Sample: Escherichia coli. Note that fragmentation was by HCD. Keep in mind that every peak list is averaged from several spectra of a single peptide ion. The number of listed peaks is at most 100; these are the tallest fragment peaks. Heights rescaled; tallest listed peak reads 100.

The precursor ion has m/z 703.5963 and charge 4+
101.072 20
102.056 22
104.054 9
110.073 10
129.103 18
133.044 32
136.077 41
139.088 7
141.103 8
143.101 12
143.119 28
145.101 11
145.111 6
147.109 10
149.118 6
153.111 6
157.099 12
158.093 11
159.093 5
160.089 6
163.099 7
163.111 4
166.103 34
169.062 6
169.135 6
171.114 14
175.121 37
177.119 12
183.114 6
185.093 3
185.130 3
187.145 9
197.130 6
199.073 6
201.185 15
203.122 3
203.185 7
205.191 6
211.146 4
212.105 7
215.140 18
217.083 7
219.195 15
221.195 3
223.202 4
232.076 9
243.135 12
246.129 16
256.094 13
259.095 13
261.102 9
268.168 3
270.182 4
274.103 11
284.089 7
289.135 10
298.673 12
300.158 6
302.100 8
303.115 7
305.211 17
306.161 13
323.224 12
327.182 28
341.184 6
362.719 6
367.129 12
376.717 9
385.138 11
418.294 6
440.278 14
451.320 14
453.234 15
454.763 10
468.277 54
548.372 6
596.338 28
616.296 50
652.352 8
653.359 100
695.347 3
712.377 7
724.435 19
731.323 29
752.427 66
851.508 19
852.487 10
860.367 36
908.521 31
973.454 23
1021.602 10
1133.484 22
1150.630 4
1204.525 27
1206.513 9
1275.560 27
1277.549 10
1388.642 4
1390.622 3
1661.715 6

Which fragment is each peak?
- 175.121: y1 +R
- 306.161: y2 +M
- 453.234: y3 +F
- 616.296: y4 +Y
- 731.323: y5 +D
- 860.367: y6 +E
- 973.454: y7 +L
- 1133.484: y8 +C[+57.0215]
- 1204.525: y9 +A
- 1275.560: y10 +A
- 1388.642: y11 +L
- 468.277: b1 +[+304.2054]-Y
- 596.338: b2 +Q
- 653.359: b3 +G
- 752.427: b4 +V
- 851.508: b5 +V
- 908.521: b6 +G
- 1021.602: b7 +L
- 158.093: y1-NH3
- 289.135: y2-NH3
- 440.278: a1
- 724.435: a4
- 129.103: int(GV-CO)
- 143.119: int(GL-CO)
- 157.099: int(GV)
- 171.114: int(GL)
- 185.130: int(LA)
- 187.145: int(TL-CO)
- 197.130: int(TL-H2O)
- 199.073: int(DT-H2O)
- 215.140: int(TL)
- 217.083: int(DT)
- 232.076: int(AC[+57.0215])
- 243.135: int(LE)
- 256.094: int(GDT-H2O)
- 270.182: int(VGL)
- 274.103: int(GDT)
- 284.089: int(EGD-H2O)
- 300.158: int(GLE)
- 302.100: int(EGD)
- 303.115: int(AAC[+57.0215])
- 101.072: immonium Q
- 102.056: immonium E
- 104.054: immonium M
- 133.044: immonium C(cam)
- 136.077: immonium Y
- 305.211: whole tag

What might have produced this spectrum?
[+304.2054]-YQGVVGLEGDTLAAC[+57.0215]LEDYFMR [99%]

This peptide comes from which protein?
33 kDa chaperonin (hslO, P0A6Y5), residues 125 to 146.